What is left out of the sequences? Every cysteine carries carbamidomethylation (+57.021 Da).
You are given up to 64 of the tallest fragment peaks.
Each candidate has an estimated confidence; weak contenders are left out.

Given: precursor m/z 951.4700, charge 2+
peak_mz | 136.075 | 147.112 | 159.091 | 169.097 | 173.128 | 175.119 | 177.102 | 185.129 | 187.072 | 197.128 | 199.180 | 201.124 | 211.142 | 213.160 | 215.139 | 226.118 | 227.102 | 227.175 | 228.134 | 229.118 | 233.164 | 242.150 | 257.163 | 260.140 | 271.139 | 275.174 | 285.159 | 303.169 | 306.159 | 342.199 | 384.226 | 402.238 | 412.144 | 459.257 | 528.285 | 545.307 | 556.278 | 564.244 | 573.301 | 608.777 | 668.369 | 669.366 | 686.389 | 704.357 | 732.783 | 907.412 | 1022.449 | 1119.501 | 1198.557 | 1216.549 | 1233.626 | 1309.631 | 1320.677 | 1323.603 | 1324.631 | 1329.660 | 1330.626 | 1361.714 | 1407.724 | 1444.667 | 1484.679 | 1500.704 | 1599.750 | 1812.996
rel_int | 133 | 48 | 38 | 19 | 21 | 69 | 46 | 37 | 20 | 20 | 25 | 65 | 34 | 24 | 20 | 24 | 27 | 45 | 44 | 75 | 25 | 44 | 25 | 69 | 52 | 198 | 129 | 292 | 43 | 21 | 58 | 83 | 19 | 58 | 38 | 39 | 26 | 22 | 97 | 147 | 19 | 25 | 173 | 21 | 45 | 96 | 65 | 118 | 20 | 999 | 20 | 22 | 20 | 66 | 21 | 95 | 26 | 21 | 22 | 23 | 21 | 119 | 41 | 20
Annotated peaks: y1 +R = 175.119; y2 +M = 306.159; y4 +EE = 564.244; y7 +ITE = 907.412; y8 +D = 1022.449; y9 +P = 1119.501; y10 +P = 1216.549; y10++ = 608.777; y11 +L = 1329.660; y13 +GN = 1500.704; y14 +V = 1599.750; b2 +(+42.01)-LF = 303.169; b3 +V = 402.238; b4 +G = 459.257; b5 +N = 573.301; b6 +L = 686.389; y10-H2O = 1198.557; b2-H2O = 285.159; b3-H2O = 384.226; b5-NH3 = 556.278; b6-H2O = 668.369; b6-NH3 = 669.366; b12-H2O = 1320.677; a2 = 275.174; a5 = 545.307; internal IT-H2O = 197.128; internal DI-CO = 201.124; internal LP = 211.142; internal IT = 215.139; internal NL = 228.134; internal DI = 229.118; internal VGN = 271.139
Potential peptides:
* (+42.01)-LFVGNLPPDITEEEMR, probability 99%
Modifications: acetylation on the N-terminus
Elemental formula: C84H132N20O28S
Error: +0.7 ppm
Protein: Non-POU domain-containing octamer-binding protein (NONO, Q15233)
Observed mass: 1900.925 Da
Stretches of unproven order: L1-F2, I10-E12

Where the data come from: The sample comes from Homo sapiens. Experimental condition: strain: OVISE; material: cultured cells; genotype: ARID1A mutant with tet-inducible wild-type ARID1A; treatment: vehicle (DMSO); time: 96 h; medium: RPMI 1640 with 10% fetal calf serum. The proteins underwent trypsin digestion. Peptide fragmentation: HCD.